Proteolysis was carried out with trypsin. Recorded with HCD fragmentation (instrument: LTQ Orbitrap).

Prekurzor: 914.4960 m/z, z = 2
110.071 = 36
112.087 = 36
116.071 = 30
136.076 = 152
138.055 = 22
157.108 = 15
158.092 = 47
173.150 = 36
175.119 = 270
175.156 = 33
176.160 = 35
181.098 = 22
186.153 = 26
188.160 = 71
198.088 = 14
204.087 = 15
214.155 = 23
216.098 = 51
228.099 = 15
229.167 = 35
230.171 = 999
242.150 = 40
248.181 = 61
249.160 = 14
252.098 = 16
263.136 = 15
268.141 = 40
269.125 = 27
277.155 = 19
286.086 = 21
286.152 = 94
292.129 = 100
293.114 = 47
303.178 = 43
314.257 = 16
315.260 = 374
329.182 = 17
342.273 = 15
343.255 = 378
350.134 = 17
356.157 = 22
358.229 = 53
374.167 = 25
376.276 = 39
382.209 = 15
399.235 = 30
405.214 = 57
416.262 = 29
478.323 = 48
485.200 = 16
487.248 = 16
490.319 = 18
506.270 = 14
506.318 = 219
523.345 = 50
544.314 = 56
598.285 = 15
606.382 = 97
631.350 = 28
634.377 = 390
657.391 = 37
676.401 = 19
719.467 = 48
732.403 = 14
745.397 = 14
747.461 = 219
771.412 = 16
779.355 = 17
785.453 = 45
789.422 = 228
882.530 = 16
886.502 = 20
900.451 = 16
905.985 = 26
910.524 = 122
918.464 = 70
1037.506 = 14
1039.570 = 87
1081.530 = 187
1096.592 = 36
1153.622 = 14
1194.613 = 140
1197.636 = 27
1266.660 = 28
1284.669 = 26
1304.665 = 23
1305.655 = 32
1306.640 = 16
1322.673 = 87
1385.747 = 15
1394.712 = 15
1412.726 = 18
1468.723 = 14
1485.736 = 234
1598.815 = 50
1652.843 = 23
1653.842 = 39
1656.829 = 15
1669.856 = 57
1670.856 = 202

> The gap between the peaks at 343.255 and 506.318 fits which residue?
The residue mass of tyrosine (Y) is 163.063, which matches the gap of 163.063.

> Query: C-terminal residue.
Arginine, symbol R.

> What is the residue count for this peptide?
The peptide is 13 residues long.

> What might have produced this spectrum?
  [+229.1629]-IYQIYEGTSQIQR - 99%

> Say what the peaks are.
imm(R-NH3)	112.087
imm(Y)	136.076
y1-H2O	157.108
y1-NH3	158.092
y1	175.119
int. SQ-H2O	198.088
int. QI-CO	214.155
int. SQ	216.098
intact tag	230.171
int. QI	242.150
int. IY-CO	249.160
int. IY	277.155
y2-NH3	286.152
int. YQ	292.129
int. YE	293.114
y2	303.178
a1	315.260
int. SQI	329.182
b1	343.255
int. YEG	350.134
int. GTSQ	374.167
y3-NH3	399.235
int. YQI	405.214
y3	416.262
a2	478.323
b2	506.318
a3	606.382
y5	631.350
b3	634.377
a4	719.467
y6	732.403
b4	747.461
y7-H2O	771.412
y7	789.422
a5	882.530
y8-H2O	900.451
p-NH3++	905.985
b5	910.524
y8	918.464
b6	1039.570
y9	1081.530
b7	1096.592
y10	1194.613
b8	1197.636
b9-H2O	1266.660
b9	1284.669
y11-H2O	1304.665
y11-NH3	1305.655
y11	1322.673
b10-H2O	1394.712
b10	1412.726
y12	1485.736

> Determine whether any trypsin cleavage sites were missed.
No site was missed.

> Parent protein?
Medium-chain specific acyl-CoA dehydrogenase, mitochondrial (ACADM, P11310), residues 396 to 408.